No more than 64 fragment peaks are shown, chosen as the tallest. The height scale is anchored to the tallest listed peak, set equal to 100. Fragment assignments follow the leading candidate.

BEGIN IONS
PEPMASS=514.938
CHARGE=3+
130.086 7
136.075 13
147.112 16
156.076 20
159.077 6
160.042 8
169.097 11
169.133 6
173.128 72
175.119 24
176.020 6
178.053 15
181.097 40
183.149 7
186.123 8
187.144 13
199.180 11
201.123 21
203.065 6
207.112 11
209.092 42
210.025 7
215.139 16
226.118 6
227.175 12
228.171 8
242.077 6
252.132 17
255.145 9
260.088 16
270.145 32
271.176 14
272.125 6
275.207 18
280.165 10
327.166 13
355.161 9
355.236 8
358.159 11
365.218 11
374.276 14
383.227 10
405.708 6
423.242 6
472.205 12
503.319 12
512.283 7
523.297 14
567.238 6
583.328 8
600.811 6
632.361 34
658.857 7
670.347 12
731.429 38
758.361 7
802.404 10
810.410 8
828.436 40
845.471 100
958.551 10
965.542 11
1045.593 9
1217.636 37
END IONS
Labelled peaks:
mz,ion
130.086,y1-NH3
147.112,y1
173.128,int(SI-CO)
201.123,int(SI)
203.065,int(DS)
209.092,b2-H2O
228.171,int(VK)
242.077,int(GDS-H2O)
260.088,int(GDS)
272.125,int(VGD)
275.207,y2
358.159,int(VEE)
374.276,y3
423.242,y7++
472.205,int(NVEE)
503.319,y4
523.297,y9++
567.238,b6-H2O
600.811,y11-NH3++
632.361,y5
658.857,y12++
731.429,y6
845.471,y7
958.551,y8
1045.593,y9
1217.636,y11
Candidate: EPVGDSINVEEVKK, secure, 99%
Chemical formula: C66H111N17O25
Calculated mass: 1541.7937 Da
Share of listed intensity explained: 53%
Cleavages seen: 11 of 13
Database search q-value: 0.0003
Source protein: Proliferation marker protein Ki-67 (Mki67, E9PVX6)
Precursor neutral mass: 1541.792 Da

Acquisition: Species sampled: Mus musculus. Proteins were proteolysed with trypsin. Instrument | Orbitrap Fusion Lumos. Fragments with a clear isotope pattern were recalculated as singly charged ions.